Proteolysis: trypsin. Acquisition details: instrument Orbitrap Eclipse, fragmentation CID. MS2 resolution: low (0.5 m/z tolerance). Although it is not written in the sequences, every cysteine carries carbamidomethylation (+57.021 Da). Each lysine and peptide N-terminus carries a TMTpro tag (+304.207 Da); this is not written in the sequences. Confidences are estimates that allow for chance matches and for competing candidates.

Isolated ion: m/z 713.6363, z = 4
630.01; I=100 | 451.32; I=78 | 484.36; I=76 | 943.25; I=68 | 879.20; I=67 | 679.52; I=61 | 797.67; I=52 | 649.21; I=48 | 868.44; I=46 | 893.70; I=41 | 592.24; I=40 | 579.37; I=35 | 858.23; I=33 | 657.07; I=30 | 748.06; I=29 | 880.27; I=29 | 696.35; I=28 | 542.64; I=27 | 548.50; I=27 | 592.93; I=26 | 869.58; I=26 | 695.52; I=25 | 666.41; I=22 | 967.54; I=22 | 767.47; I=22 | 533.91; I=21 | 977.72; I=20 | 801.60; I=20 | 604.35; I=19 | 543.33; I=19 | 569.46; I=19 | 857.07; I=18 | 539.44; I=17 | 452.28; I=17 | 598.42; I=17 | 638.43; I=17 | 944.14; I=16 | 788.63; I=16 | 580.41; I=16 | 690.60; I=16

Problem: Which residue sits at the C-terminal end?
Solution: K, that is, lysine.

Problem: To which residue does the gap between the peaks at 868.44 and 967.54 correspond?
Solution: The two peaks differ by 99.10; this matches valine (V), residue mass 99.07.

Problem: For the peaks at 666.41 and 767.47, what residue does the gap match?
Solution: The spacing of 101.06 matches threonine (T), whose residue mass is 101.05.

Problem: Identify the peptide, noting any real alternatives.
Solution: YAVDDVQYVDEIASVLTSQK (0.99)

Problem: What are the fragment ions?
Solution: 451.32 -> y1; 579.37 -> y2; 666.41 -> y3; 767.47 -> y4; 533.91 -> y7^2; 569.46 -> y8^2; 690.60 -> y10^2; 748.06 -> y11^2; 797.67 -> y12^2; 879.20 -> y13^2; 943.25 -> y14^2; 638.43 -> b3; 868.44 -> b5; 967.54 -> b6; 801.60 -> b11^2; 858.23 -> b12^2; 893.70 -> b13^2; 788.63 -> y12-H2O^2; 977.72 -> b15-H2O^2; 452.28 -> y1 M+1; 580.41 -> y2 M+1; 869.58 -> b5 M+1

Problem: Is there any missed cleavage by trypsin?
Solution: No site was missed.

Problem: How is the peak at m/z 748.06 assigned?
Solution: The ion observed at m/z 748.06 is y11^2. It represents the last 11 residues (DEIASVLTSQK), charge 2+.

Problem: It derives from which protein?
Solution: Xaa-Pro dipeptidase (PEPD, P12955), residues 121 to 140.

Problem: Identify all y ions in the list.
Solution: y1, y2, y3, y4, y7, y8, y10, y11, y12, y13 and y14.